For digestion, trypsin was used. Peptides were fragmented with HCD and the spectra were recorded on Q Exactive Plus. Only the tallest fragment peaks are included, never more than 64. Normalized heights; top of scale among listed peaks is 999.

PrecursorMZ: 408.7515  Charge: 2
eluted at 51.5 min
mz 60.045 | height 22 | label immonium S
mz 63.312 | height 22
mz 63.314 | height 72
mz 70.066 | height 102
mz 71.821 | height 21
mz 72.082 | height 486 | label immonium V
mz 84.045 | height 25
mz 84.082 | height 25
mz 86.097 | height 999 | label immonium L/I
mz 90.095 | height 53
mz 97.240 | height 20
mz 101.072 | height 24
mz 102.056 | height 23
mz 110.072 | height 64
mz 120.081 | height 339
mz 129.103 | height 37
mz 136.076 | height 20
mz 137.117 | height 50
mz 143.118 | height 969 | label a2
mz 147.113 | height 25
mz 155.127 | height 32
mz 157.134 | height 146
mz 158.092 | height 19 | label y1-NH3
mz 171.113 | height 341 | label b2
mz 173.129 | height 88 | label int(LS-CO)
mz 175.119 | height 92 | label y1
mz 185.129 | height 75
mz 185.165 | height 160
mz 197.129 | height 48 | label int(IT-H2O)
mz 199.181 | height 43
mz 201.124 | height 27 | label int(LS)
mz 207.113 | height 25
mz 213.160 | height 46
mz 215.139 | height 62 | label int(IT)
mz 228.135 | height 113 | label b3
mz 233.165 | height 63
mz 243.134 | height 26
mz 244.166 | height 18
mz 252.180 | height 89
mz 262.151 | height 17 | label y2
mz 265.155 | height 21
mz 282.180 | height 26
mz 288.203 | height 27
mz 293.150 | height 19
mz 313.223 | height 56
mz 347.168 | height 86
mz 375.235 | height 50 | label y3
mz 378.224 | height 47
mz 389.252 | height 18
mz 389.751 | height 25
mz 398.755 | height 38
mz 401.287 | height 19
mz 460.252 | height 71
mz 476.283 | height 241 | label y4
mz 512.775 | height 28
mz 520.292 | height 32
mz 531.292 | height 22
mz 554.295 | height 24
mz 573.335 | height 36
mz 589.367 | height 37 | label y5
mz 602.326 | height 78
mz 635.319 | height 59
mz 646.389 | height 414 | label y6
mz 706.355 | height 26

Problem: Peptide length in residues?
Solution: It contains 8 residues.

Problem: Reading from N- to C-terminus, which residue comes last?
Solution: Arginine, written R.

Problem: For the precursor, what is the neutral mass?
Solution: Result 815.488 Da; calc: (m/z − 1.00728) × 2.

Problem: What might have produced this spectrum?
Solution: AVGITLSR (very strong)

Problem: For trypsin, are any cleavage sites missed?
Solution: Zero.

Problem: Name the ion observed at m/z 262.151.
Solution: Peak at m/z 262.151, assigned y2: the last 2 residues (SR), charge 1+.